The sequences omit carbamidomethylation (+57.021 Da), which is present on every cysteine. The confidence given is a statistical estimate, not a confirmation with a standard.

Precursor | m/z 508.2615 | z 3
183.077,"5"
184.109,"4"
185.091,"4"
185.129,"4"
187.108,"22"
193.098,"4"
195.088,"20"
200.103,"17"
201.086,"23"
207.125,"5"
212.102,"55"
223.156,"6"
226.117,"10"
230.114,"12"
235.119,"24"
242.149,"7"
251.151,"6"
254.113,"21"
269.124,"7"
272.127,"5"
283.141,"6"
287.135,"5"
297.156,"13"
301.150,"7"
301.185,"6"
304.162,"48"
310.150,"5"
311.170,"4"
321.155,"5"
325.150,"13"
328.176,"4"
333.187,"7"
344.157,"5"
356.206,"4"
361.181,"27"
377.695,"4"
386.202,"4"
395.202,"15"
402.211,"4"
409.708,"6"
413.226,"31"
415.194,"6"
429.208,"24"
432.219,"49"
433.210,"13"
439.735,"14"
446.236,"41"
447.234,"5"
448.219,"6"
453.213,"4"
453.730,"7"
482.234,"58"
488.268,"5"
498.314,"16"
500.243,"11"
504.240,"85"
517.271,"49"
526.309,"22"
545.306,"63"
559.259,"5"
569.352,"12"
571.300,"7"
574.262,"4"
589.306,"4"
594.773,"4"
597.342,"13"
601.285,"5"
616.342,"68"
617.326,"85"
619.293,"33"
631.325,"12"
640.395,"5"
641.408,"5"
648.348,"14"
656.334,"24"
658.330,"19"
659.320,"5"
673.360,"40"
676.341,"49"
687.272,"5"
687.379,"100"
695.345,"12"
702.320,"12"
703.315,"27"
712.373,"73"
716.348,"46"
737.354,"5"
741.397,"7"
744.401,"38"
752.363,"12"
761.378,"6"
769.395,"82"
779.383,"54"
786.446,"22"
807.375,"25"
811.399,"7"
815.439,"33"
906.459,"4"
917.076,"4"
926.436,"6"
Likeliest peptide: RAQGLADGHLAEER (confidence 0.99)
Molecular formula: C62H103N23O22
Precursor error: -1.4 ppm
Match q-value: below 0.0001
Source protein: Calpain-like cysteine peptidase (LMXM_27_0510, E9AYV2)
Protein positions: 1601-1614
Precursor neutral mass: 1521.763 Da
Matched peaks:
  304.162 y2 +ER
  433.210 y3 +E
  504.240 y4 +A
  617.326 y5 +L
  377.695 y6 2+ +H
  811.399 y7 +G
  926.436 y8 +D
  356.206 b3 +RAQ
  413.226 b4 +G
  526.309 b5 +L
  597.342 b6 +A
  712.373 b7 +D
  769.395 b8 +G
  906.459 b9 +H
  453.730 b9 2+
  287.135 y2-NH3
  415.194 y3-H2O
  737.354 y6-NH3
  695.345 b7-NH3
  752.363 b8-NH3
  498.314 a5
  569.352 a6
  741.397 a8
  242.149 int. GLA
Likely also present: RPYATSMPHSGYR [z=3] - y3 395.202, y4 482.234, b5 589.306, y5 619.293, b6 676.341, y6 716.348

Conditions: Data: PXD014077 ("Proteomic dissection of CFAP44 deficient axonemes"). Species: Leishmania mexicana MHOM/GT/2001/U1103. Sample details: strain: MHOM/GT/2001/U1103 Cas9 T7; material: flagellar skeletons (axonemes) of promastigotes; genotype: parental (Cas9 T7); extract: detergent- and salt-insoluble flagellar skeleton fraction. The digest was prepared with trypsin. The measurements used Q Exactive as the mass spectrometer and HCD for fragmentation.